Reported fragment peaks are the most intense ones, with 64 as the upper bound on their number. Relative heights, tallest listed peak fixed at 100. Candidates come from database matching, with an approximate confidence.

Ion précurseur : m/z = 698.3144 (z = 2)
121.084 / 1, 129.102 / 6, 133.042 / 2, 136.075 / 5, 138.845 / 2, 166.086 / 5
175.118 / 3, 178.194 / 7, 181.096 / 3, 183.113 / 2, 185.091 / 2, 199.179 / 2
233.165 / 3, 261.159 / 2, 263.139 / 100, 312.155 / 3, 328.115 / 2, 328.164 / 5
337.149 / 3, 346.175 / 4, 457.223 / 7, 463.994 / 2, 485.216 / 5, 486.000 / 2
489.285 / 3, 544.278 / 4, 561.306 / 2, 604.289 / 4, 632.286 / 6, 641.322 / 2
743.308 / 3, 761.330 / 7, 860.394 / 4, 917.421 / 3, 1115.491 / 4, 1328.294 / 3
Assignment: C(+57.02)GPGLFEVGSEPF
P(correct): 99%
Modified residues: carbamidomethylation on C1 | Explained intensity: 72% | Cleavages seen: 7 of 12 | Protein's organism: Homo sapiens | Cleavage: one end was not made by the enzyme
Annotated peaks:
m/z 263.139: y2
m/z 457.223: a5
m/z 761.330: b7
m/z 632.286: b6
m/z 485.216: b5
m/z 166.086: y1
m/z 544.278: PGLFE internal
m/z 1115.491: b11-H2O
m/z 860.394: b8
m/z 604.289: a6
m/z 233.165: LF-CO internal
m/z 743.308: b7-H2O
m/z 917.421: b9
m/z 261.159: LF internal
m/z 133.042: a1

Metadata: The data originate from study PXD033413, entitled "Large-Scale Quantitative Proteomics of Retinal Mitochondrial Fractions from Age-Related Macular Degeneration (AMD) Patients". Taxon: Homo sapiens. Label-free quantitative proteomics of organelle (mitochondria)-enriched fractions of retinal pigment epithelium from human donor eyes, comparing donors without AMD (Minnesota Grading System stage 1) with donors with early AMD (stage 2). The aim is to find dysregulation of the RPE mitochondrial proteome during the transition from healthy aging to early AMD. The sample: material: retinal pigment epithelium, organelle-enriched fraction; clinical group: early AMD (Minnesota Grading System stage 2). Proteins were proteolysed with trypsin. Note that the instrument was Orbitrap Fusion Lumos.